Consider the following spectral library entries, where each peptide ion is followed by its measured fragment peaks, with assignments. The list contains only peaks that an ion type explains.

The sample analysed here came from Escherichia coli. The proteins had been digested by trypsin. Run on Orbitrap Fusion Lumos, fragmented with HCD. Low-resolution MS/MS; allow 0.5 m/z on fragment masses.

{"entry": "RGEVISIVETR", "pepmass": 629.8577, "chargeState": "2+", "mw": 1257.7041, "mz": [129.13,157.12,175.15,259.17,276.22,343.25,504.33,621.21,621.83,642.29,704.30,755.43,854.48,955.54,983.53,984.48,1102.57], "y": [56,32,65,27,100,21,15,77,68,18,16,20,20,21,46,33,19], "ion": ["a1","y1-H2O","y1","y2-NH3","y2","b3","y4","prec-H2O++","prec-NH3++","b6","y6","b7","b8","a9","b9","b9 iso1","y10"]}
How sure: 0.99